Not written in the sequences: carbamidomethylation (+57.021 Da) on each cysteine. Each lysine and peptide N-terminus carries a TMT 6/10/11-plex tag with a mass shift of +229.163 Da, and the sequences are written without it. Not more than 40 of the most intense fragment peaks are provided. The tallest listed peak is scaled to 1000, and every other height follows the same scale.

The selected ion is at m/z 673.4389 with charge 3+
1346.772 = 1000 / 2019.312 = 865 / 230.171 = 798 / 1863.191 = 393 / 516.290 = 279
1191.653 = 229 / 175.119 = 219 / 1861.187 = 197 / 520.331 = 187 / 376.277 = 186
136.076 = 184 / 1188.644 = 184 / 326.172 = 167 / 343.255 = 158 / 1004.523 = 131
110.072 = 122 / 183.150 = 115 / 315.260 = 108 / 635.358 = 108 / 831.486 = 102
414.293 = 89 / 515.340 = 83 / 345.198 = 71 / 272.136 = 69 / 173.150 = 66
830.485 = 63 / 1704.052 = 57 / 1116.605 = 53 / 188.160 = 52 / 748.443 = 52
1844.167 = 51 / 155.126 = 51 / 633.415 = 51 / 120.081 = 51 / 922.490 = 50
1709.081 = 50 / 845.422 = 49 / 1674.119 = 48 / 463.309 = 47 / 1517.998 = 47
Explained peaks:
y1 376.277
y8 1674.119
b1 345.198
b5-H2O²⁺ 520.331
tag ion 230.171
Proposed sequence: DILEKKVEK - very likely, 85%
Mods: only the fixed ones | Precursor mass error: -0.5 ppm | Bond coverage: 2 of 8 | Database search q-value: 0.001 | From protein: Heat shock protein HSP 90-alpha (HSP90AA1, P07900) | Position in protein: 577-585 | Species: Homo sapiens | Order not shown by the fragments: I2-E8

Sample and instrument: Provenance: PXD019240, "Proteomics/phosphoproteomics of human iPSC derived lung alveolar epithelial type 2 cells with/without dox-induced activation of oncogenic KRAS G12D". Species of origin: Homo sapiens. Digestion of the proteins employed trypsin. The experiment used Q Exactive HF-X as its mass spectrometer. The peak lists were processed by MaxQuant, which moves fragments of known charge to their 1+ m/z.